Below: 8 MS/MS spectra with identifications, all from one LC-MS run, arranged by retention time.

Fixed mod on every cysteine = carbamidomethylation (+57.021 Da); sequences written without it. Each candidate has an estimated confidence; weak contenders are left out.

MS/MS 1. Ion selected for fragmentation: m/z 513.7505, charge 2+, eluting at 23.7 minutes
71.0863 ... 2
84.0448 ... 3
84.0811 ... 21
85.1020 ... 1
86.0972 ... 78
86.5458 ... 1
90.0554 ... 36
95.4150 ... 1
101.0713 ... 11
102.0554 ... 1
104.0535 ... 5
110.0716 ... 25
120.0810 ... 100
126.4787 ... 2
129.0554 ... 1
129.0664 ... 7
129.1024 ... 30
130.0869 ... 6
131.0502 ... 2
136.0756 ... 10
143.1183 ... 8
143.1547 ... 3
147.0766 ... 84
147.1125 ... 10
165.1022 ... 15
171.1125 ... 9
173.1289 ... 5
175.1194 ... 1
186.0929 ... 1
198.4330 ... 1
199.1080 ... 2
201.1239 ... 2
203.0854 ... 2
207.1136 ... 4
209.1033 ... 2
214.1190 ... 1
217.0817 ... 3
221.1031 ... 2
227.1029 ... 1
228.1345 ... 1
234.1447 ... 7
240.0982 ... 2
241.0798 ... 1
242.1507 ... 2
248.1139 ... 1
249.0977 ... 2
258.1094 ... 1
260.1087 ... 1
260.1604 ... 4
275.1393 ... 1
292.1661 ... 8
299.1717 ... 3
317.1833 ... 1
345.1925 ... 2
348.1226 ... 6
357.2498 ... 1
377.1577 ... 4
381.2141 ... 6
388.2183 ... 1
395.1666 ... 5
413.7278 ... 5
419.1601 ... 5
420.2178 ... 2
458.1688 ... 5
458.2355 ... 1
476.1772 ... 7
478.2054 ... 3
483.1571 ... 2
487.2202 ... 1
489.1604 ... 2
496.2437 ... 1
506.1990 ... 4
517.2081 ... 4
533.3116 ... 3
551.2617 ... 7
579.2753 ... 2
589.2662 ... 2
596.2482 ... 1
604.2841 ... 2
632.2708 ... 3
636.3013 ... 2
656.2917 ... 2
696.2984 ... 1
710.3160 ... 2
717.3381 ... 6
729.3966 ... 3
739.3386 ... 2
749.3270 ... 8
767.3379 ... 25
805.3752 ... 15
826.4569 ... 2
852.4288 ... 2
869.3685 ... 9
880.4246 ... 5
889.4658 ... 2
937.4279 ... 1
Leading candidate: YKSEMAGIGA
Estimated confidence: 99%
Other candidates: none in contention
Backbone bonds with an ion: 6 of 9; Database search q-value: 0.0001
Fragment annotation:
90.0554: y1
147.0766: y2
260.1604: y3
317.1833: y4
388.2183: y5
292.1661: b2
710.3160: b6
767.3379: b7
880.4246: b8
129.0664: y2-H2O
242.1507: y3-H2O
299.1717: y4-H2O
275.1393: b2-NH3
749.3270: b7-H2O
852.4288: a8
228.1345: int(GIG)
260.1087: int(MAG)
348.1226: int(SEM)
419.1601: int(SEMA)
84.0448: immonium E-H2O
84.0811: immonium K-NH3
86.0972: immonium L/I
102.0554: immonium E
104.0535: immonium M
136.0756: immonium Y

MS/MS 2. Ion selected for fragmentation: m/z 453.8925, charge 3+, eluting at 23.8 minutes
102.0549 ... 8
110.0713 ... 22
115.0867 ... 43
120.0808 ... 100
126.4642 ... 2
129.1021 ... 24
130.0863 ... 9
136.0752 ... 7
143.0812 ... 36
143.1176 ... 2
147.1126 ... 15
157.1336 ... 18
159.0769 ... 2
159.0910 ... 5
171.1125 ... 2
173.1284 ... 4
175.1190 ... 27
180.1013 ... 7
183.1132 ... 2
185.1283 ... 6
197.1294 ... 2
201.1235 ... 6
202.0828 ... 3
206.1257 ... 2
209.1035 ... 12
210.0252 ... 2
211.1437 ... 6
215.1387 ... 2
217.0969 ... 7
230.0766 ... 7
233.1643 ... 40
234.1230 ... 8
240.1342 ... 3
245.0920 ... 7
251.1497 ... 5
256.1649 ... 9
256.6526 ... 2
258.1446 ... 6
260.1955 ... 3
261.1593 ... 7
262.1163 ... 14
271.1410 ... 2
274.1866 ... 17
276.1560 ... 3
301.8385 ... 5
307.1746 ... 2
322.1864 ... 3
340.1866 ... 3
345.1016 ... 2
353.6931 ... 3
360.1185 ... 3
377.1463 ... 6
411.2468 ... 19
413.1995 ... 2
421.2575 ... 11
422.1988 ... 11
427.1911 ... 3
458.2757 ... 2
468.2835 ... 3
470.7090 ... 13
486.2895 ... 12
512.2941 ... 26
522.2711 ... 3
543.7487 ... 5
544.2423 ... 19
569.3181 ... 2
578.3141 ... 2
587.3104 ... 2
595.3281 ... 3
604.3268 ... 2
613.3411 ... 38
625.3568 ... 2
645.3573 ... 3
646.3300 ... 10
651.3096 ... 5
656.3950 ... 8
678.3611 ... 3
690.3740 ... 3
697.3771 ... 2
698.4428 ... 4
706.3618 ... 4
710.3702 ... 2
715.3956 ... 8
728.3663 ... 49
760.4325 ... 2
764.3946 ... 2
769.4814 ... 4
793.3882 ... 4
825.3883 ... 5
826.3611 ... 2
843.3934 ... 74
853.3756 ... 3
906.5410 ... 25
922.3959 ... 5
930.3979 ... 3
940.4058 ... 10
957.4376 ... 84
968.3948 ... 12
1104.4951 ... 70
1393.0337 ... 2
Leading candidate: AAIFNDDTTHVR
Estimated confidence: 99%
Other candidates: none in contention
Backbone bonds with an ion: 10 of 11; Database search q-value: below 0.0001
Fragment annotation:
175.1190: y1
274.1866: y2
411.2468: y3
206.1257: y3++
512.2941: y4
256.6526: y4++
613.3411: y5
307.1746: y5++
728.3663: y6
843.3934: y7
422.1988: y7++
957.4376: y8
1104.4951: y9
143.0812: b2
256.1649: b3
543.7487: b10++
595.3281: y5-H2O
825.3883: y7-H2O
826.3611: y7-NH3
413.1995: y7-H2O++
940.4058: y8-NH3
470.7090: y8-NH3++
544.2423: y9-NH3++
115.0867: a2
157.1336: int(AI-CO)
185.1283: int(AI)
202.0828: int(ND-CO)
230.0766: int(ND)
233.1643: int(IF-CO)
234.1230: int(FN-CO)
261.1593: int(IF)
262.1163: int(FN)
345.1016: int(NDD)
377.1463: int(FND)
110.0713: immonium H
120.0808: immonium F

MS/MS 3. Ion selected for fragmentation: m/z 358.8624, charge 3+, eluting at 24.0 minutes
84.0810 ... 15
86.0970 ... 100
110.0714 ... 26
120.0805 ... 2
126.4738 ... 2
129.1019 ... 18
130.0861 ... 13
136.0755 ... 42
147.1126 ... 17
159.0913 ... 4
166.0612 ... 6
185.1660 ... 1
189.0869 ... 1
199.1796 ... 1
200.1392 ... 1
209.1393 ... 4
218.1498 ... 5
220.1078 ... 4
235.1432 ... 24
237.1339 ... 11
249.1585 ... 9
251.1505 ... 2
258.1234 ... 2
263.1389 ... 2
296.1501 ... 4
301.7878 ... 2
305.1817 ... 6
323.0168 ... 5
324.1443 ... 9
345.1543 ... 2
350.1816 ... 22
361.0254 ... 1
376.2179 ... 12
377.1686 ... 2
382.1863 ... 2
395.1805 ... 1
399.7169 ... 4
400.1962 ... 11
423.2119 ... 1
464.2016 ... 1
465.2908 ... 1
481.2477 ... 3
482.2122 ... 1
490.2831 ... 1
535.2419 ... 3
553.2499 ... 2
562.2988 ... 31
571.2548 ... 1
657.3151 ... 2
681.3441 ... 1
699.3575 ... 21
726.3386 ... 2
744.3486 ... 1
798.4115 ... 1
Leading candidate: IYVHWASAK
Estimated confidence: 99%
Other candidates: none in contention
Backbone bonds with an ion: 8 of 8; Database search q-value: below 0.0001
Fragment annotation:
147.1126: y1
218.1498: y2
305.1817: y3
562.2988: y5
399.7169: y7++
481.2477: y8++
376.2179: b3
699.3575: b5
350.1816: b5++
129.1019: y1-H2O
130.0861: y1-NH3
200.1392: y2-H2O
681.3441: b5-H2O
249.1585: a2
209.1393: int(VH-CO)
235.1432: int(YV-CO)
237.1339: int(VH)
258.1234: int(WA)
263.1389: int(YV)
296.1501: int(HW-CO)
324.1443: int(HW)
345.1543: int(WAS)
395.1805: int(HWA)
400.1962: int(YVH)
423.2119: int(VHW)
482.2122: int(HWAS)
84.0810: immonium K-NH3
86.0970: immonium L/I
110.0714: immonium H
136.0755: immonium Y
159.0913: immonium W

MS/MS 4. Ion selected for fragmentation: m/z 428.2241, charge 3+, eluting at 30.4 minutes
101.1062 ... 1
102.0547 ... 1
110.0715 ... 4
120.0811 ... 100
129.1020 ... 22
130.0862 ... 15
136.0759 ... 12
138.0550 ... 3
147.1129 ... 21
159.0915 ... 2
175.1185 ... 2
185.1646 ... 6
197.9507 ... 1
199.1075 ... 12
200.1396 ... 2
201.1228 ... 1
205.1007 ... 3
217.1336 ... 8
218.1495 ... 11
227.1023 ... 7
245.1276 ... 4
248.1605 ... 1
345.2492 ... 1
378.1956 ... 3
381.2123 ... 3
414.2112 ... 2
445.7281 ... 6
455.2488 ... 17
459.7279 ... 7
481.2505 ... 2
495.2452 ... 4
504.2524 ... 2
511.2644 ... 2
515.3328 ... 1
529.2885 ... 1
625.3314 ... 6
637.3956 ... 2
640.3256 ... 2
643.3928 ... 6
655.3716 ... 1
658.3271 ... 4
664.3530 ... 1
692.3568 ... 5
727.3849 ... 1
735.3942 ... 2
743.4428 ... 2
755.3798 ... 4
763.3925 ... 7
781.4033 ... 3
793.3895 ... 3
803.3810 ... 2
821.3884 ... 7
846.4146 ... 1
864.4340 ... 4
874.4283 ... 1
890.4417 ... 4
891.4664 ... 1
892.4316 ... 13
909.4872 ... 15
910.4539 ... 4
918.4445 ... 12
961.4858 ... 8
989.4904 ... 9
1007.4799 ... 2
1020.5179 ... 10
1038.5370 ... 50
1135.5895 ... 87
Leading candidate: FPEGARPFYAK
Estimated confidence: 99%
Other candidates: none in contention
Backbone bonds with an ion: 8 of 10; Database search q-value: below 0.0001
Fragment annotation:
147.1129: y1
218.1495: y2
381.2123: y3
625.3314: y5
909.4872: y8
455.2488: y8++
1038.5370: y9
1135.5895: y10
245.1276: b2
658.3271: b6
755.3798: b7
378.1956: b7++
129.1020: y1-H2O
130.0862: y1-NH3
200.1396: y2-H2O
201.1228: y2-NH3
1020.5179: y9-H2O
640.3256: b6-H2O
217.1336: a2
727.3849: a7
199.1075: int(PE-CO)
227.1023: int(PE)
414.2112: int(EGAR)
511.2644: int(PEGAR)
101.1062: immonium K
102.0547: immonium E
120.0811: immonium F
136.0759: immonium Y

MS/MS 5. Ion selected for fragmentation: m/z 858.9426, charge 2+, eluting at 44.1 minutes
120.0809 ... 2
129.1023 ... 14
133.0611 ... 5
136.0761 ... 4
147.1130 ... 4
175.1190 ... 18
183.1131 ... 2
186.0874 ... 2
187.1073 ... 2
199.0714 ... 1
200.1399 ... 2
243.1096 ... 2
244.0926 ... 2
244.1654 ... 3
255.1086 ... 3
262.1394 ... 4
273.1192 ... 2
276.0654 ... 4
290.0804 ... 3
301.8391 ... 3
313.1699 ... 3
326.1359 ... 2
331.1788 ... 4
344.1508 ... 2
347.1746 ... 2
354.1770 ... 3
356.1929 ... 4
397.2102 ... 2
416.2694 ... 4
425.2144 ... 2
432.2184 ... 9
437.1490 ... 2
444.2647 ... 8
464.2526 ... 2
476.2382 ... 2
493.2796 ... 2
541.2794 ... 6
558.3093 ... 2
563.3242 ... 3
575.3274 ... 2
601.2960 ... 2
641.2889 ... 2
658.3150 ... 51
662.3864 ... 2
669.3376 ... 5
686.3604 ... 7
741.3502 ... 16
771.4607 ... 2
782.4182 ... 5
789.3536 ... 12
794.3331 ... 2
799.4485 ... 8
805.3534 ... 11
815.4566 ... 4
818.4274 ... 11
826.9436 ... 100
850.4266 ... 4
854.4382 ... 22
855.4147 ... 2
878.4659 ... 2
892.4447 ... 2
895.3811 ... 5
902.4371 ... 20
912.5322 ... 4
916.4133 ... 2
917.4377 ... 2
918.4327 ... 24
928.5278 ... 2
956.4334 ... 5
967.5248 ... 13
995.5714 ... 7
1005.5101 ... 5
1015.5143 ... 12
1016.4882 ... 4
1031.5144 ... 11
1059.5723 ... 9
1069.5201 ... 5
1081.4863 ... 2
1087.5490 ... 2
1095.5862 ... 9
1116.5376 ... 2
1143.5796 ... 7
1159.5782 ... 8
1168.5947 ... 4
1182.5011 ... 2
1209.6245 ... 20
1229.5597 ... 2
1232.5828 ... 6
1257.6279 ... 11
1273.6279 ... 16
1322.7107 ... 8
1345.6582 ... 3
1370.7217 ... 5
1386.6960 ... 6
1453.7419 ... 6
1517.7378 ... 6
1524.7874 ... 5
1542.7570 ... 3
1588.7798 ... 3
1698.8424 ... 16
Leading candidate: KAMLNQILM[+15.9949]PEAADR
Estimated confidence: 99%
Other candidates: none in contention
Backbone bonds with an ion: 11 of 14; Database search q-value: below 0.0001
Fragment annotation:
175.1190: y1
432.2184: y4
658.3150: y6
805.3534: y7
918.4327: y8
1031.5144: y9
1159.5782: y10
1273.6279: y11
1386.6960: y12
1517.7378: y13
1588.7798: y14
200.1399: b2
331.1788: b3
444.2647: b4
558.3093: b5
686.3604: b6
799.4485: b7
912.5322: b8
1059.5723: b9
1542.7570: b14
273.1192: y2-NH3
344.1508: y3-NH3
641.2889: y6-NH3
741.3502: y7-CH4SO
854.4382: y8-CH4SO
967.5248: y9-CH4SO
1209.6245: y11-CH4SO
1322.7107: y12-CH4SO
1453.7419: y13-CH4SO
1524.7874: y14-CH4SO
183.1131: b2-NH3
313.1699: b3-H2O
541.2794: b5-NH3
669.3376: b6-NH3
782.4182: b7-NH3
995.5714: b9-CH4SO
416.2694: a4
826.9436: parent-CH4SO++
850.4266: parent-NH3++
356.1929: int(LNQ)

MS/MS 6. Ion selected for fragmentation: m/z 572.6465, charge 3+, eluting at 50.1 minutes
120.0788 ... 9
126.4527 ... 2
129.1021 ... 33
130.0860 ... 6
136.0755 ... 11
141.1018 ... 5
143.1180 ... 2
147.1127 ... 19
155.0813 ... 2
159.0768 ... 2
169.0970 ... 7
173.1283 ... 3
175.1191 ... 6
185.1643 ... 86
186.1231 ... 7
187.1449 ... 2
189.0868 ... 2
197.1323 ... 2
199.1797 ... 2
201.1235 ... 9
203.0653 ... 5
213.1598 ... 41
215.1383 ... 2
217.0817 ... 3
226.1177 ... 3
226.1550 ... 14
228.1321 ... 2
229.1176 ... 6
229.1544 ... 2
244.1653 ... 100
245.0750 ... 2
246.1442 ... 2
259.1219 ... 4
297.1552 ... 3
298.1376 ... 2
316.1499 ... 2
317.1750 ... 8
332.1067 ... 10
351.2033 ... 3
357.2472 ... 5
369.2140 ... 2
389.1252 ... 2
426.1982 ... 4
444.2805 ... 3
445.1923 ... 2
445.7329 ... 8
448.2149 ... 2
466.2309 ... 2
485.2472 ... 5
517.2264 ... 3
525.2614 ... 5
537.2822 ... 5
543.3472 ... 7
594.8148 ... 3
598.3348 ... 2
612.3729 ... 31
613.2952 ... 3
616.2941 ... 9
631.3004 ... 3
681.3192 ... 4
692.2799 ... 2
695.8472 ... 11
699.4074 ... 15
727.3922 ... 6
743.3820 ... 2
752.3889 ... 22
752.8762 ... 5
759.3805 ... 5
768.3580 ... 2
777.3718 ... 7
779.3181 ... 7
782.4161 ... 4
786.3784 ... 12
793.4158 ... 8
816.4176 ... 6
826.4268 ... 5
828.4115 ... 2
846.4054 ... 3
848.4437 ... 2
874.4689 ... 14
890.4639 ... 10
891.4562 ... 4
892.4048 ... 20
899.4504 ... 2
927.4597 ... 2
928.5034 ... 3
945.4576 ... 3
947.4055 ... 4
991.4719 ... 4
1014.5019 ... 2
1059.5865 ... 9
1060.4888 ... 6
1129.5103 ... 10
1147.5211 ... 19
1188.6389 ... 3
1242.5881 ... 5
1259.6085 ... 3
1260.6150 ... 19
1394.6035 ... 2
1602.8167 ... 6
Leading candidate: IVISDEGKFDPASIPK
Estimated confidence: 99%
Other candidates: none in contention
Backbone bonds with an ion: 12 of 15; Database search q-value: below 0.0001
Fragment annotation:
147.1127: y1
244.1653: y2
357.2472: y3
444.2805: y4
612.3729: y6
727.3922: y7
874.4689: y8
1059.5865: y10
1188.6389: y11
594.8148: y11++
695.8472: y13++
752.3889: y14++
1602.8167: y15
213.1598: b2
129.1021: y1-H2O
130.0860: y1-NH3
226.1550: y2-H2O
743.3820: y14-H2O++
793.4158: y15-NH3++
185.1643: a2
141.1018: int(PA-CO)
159.0768: int(AS)
169.0970: int(PA)
173.1283: int(IS-CO)
186.1231: int(GK)
201.1235: int(IS)
203.0653: int(SD)
217.0817: int(DE-CO)
245.0750: int(DE)
298.1376: int(ISD-H2O)
316.1499: int(ISD)
332.1067: int(SDE)
369.2140: int(PASI)
445.1923: int(ISDE)
120.0788: immonium F

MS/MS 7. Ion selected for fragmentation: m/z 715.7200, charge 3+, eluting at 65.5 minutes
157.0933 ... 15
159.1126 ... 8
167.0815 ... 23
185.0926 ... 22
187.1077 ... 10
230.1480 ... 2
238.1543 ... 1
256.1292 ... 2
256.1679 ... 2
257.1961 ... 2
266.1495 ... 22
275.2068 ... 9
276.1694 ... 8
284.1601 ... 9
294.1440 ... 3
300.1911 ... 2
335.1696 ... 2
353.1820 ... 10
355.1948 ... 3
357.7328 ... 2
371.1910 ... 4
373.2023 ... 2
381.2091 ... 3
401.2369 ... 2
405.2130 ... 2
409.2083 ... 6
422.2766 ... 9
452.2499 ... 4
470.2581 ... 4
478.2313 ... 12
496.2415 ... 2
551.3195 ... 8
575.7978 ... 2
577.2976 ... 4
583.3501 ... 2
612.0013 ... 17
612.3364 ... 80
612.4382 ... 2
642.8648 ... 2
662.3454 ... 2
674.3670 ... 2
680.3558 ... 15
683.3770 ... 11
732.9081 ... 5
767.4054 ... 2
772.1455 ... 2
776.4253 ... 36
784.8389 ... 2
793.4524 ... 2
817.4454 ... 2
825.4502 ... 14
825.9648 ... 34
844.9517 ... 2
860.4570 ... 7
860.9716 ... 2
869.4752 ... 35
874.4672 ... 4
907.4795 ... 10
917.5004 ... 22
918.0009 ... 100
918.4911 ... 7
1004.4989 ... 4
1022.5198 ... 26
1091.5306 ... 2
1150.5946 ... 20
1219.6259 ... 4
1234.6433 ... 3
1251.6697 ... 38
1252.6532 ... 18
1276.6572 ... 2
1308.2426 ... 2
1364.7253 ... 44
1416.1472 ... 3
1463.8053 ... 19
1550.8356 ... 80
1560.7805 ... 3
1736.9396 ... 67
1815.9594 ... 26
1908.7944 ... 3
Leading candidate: [-17.0265]-QSLPSVSVLTKDNIEEFKK
Estimated confidence: 99%
Other candidates: none in contention
Backbone bonds with an ion: 15 of 18; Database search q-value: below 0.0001
Fragment annotation:
275.2068: y2
422.2766: y3
551.3195: y4
680.3558: y5
793.4524: y6
907.4795: y7
1022.5198: y8
1150.5946: y9
575.7978: y9++
1251.6697: y10
1364.7253: y11
1463.8053: y12
1550.8356: y13
825.4502: y14++
1736.9396: y15
917.5004: y16++
612.0013: y16+++
409.2083: b4
496.2415: b5
257.1961: y2-H2O
662.3454: y5-H2O
776.4253: y6-NH3
1004.4989: y8-H2O
1234.6433: y10-NH3
674.3670: y11-NH3++
767.4054: y13-NH3++
860.4570: y15-NH3++
1815.9594: y16-H2O
294.1440: b3-H2O
478.2313: b5-H2O
577.2976: b6-H2O
284.1601: a3
381.2091: a4
159.1126: int(SV-CO)
167.0815: int(PS-H2O)
185.0926: int(PS)
187.1077: int(SV)
230.1480: int(TK)
276.1694: int(FK)
300.1911: int(SVL)
371.1910: int(PSVS)
401.2369: int(SVLT)
405.2130: int(EFK)
470.2581: int(PSVSV)

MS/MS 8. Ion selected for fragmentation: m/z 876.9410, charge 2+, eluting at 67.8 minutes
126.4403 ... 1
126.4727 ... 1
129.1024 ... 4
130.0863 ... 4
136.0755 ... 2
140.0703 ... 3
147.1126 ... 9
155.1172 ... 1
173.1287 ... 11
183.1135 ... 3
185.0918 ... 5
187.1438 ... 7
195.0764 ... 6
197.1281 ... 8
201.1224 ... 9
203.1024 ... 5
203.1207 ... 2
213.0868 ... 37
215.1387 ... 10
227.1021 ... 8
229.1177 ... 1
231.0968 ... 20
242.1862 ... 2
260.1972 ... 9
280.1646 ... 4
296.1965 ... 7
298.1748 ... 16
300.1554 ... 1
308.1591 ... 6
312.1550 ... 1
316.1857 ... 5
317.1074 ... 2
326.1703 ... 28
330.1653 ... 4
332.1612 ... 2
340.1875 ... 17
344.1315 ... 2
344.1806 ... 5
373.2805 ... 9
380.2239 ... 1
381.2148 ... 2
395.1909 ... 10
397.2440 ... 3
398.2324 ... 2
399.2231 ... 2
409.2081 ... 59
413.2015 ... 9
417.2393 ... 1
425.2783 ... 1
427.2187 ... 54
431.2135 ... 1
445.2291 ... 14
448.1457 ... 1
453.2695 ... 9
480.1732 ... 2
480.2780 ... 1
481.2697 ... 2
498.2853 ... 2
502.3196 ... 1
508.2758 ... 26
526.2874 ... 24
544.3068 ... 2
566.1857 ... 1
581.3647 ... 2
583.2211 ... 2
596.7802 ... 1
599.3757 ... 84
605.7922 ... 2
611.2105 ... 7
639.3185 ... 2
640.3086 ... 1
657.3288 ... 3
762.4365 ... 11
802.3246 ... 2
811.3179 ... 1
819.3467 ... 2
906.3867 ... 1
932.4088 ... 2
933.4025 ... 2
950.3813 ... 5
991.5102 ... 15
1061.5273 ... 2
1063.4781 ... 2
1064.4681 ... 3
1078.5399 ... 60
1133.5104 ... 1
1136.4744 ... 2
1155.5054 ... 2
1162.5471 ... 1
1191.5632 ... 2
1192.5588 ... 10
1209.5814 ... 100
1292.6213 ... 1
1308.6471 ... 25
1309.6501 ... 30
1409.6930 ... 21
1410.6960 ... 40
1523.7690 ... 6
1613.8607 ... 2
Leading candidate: ETITVMSDNYPELLK
Estimated confidence: 99%
Other candidates: none in contention
Backbone bonds with an ion: 12 of 14; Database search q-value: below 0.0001
Fragment annotation:
147.1126: y1
260.1972: y2
373.2805: y3
502.3196: y4
599.3757: y5
762.4365: y6
991.5102: y8
1078.5399: y9
1209.5814: y10
1308.6471: y11
1409.6930: y12
231.0968: b2
344.1806: b3
445.2291: b4
129.1024: y1-H2O
130.0863: y1-NH3
242.1862: y2-H2O
581.3647: y5-H2O
1191.5632: y10-H2O
1192.5588: y10-NH3
596.7802: y10-NH3++
213.0868: b2-H2O
326.1703: b3-H2O
427.2187: b4-H2O
526.2874: b5-H2O
657.3288: b6-H2O
203.1024: a2
316.1857: a3
173.1287: int(TV-CO)
183.1135: int(TV-H2O)
187.1438: int(TI-CO)
197.1281: int(TI-H2O)
201.1224: int(TV)
215.1387: int(TI)
227.1021: int(PE)
317.1074: int(SDN)
332.1612: int(TVM)
340.1875: int(PEL)
448.1457: int(MSDN)
453.2695: int(PELL)
480.1732: int(SDNY)
136.0755: immonium Y
1309.6501: y11 iso1

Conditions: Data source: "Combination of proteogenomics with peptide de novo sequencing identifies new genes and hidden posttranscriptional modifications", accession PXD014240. organism=Sordaria macrospora. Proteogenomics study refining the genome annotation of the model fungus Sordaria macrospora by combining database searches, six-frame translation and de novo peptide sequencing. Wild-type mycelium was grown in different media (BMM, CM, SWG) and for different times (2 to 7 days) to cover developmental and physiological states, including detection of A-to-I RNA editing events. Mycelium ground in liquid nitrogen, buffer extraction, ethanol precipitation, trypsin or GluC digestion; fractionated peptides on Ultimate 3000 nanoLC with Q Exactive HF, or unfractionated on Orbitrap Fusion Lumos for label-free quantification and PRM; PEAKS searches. The digest was prepared with trypsin.